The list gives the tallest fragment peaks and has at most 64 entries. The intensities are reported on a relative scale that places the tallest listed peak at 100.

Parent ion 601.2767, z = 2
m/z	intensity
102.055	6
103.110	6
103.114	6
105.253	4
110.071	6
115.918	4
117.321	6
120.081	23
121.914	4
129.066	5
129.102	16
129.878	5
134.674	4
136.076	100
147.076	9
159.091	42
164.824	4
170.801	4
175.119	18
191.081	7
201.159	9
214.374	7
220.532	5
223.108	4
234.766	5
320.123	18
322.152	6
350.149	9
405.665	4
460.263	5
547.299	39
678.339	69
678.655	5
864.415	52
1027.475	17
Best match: SSYWMSWVR
Probability correct: 99%
Elemental formula: C56H76N14O14S
Mass error: +0.2 ppm
Intensity explained: 72%
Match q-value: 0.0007
Taxon: Homo sapiens
Specificity: one end was not made by the enzyme
Order taken from the database: W7-V8
Annotation: 136.08 = imm. Y, 678.34 = y5, 864.42 = y6, 159.09 = imm. W, 547.30 = y4, 175.12 = y1, 320.12 = b3-H2O, 1027.48 = y7, 147.08 = a2, 350.15 = YW internal, 322.15 = YW-CO internal, 460.26 = y3

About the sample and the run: The sample was obtained from Homo sapiens. Digestion of the proteins employed trypsin. Data acquired on Q Exactive HF.